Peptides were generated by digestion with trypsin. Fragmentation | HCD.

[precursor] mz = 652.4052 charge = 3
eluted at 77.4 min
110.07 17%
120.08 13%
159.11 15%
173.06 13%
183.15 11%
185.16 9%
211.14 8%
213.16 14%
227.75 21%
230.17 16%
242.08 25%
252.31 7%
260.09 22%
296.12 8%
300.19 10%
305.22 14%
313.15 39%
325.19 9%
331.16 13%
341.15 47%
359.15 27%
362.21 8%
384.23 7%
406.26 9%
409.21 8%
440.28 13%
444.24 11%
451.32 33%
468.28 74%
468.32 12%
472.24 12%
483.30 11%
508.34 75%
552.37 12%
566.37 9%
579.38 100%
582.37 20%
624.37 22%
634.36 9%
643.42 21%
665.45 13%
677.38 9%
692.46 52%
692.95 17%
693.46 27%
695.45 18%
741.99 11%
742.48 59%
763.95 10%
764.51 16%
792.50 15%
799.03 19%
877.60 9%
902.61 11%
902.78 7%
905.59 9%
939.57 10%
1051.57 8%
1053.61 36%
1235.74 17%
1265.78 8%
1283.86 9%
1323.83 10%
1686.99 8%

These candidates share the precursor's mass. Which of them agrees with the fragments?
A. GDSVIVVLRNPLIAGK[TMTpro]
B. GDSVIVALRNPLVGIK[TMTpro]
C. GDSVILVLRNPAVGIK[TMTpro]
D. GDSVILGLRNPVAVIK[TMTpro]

The answer is A. The b and y ions that match come to 15 for A, 8 for B, 7 for C and 7 for D.

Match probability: 0.99
Ion assignments: 173.06 (b2), 183.15 (internal PL-CO), 185.16 (internal VI-CO), 211.14 (internal PL), 213.16 (internal VI), 242.08 (b3-H2O), 260.09 (b3), 300.19 (internal SVI), 305.22 (cleaved tag), 325.19 (internal NPL), 331.16 (a4), 341.15 (b4-H2O), 359.15 (b4), 384.23 (internal LRN), 444.24 (a5), 451.32 (y1), 472.24 (b5), 483.30 (internal VLRN), 508.34 (y2), 579.38 (y3), 643.42 (y9(2+)), 692.46 (y4), 692.95 (y10(2+)), 693.46 (y10(2+) iso1), 742.48 (y11(2+)), 799.03 (y12(2+)), 902.61 (y6), 939.57 (b9), 1053.61 (b10)